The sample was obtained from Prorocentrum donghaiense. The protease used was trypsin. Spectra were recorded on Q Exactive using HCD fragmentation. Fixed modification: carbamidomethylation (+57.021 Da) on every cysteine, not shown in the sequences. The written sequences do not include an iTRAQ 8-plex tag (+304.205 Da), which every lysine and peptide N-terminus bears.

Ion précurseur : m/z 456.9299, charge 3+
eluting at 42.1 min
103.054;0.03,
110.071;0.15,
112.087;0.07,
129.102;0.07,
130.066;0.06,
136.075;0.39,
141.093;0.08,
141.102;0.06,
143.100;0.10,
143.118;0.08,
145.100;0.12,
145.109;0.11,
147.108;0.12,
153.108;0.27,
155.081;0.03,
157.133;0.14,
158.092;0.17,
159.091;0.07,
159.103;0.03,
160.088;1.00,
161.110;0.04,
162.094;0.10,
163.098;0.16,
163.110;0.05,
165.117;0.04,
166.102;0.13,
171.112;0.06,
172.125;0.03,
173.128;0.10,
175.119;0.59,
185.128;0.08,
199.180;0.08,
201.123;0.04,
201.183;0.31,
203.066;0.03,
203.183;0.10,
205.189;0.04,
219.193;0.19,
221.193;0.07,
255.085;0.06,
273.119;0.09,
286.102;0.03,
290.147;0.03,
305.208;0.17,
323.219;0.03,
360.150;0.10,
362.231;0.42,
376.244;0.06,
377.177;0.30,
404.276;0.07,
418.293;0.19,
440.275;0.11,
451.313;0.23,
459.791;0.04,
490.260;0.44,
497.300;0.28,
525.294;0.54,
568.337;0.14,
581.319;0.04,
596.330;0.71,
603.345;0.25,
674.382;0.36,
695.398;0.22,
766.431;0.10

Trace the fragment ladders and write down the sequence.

The precursor is at m/z 456.9299, its charge is 3+, and its neutral mass is 1367.768 Da.

Reading from the C-terminal end, the y series starts at water plus a proton (19.018):
y1 175.119: +156.101 = R
y2 290.147: +115.028 = D
y3 377.177: +87.030 = S
y4 490.260: +113.083 = L/I
y5 603.345: +113.085 = L/I
y6 674.382: +71.037 = A
From the last y ion up to MH+: 694.39 = a gap of unknown composition

b series, read from the N-terminus, beginning at a proton (1.007):
b1 362.231: +361.224 = G with the terminal +304.21
b2 525.294: +163.063 = Y
b3 596.330: +71.036 = A
b4 695.398: +99.068 = V
b5 766.431: +71.033 = A

The matching peptide is GYAVALISDR; 1367.772 Da is its calculated mass. Note that the steps do not separate L from I.

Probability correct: 99%
Ion assignments:
112.087	imm. R-NH3
136.075	imm. Y
143.118	AV-CO internal
157.133	AL-CO internal
158.092	y(1)-NH3
171.112	AV internal
173.128	IS-CO internal
175.119	y(1)
185.128	AL internal
201.123	IS internal
203.066	SD internal
273.119	y(2)-NH3
290.147	y(2)
360.150	y(3)-NH3
362.231	b(1)
377.177	y(3)
490.260	y(4)
497.300	a(2)
525.294	b(2)
568.337	a(3)
596.330	b(3)
603.345	y(5)
674.382	y(6)
695.398	b(4)
766.431	b(5)